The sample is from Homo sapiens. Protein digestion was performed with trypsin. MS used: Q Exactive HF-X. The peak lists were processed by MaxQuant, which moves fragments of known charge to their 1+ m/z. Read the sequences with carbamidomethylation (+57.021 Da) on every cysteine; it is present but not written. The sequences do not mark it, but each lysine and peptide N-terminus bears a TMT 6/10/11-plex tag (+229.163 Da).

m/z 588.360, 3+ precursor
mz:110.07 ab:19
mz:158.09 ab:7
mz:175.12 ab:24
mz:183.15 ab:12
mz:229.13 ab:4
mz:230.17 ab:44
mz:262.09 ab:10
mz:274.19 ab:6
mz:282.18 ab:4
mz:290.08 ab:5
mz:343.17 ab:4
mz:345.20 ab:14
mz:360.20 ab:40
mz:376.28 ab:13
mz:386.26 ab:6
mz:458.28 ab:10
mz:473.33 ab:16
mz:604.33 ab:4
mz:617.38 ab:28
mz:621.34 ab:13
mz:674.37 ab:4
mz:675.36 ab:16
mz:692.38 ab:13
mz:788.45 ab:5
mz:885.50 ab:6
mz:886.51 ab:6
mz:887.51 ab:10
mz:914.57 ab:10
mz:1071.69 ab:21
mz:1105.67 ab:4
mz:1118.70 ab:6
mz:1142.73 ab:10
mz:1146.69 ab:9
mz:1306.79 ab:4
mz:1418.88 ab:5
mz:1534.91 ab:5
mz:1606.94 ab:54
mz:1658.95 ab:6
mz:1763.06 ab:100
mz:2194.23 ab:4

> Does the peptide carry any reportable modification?
Modifications to report: none.

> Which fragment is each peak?
230.17: intact tag; 345.20: b1; 376.28: y1; 458.28: b2; 617.38: y4; 621.34: b3; 674.37: b4-H2O; 692.38: b4; 1071.69: y6; 1118.70: a6; 1142.73: y7; 1146.69: b6; 1418.88: y9; 1763.06: p

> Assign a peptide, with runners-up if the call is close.
1) DLYAPKPSGK (99%)

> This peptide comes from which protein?
Protocadherin-1 (PCDH1, Q08174), residues 895 to 904.

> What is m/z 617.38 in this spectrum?
Ion y4 is the peak at m/z 617.38: the last 4 residues (PSGK), charge 1+.

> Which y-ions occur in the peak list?
y1, y4, y6, y7 and y9.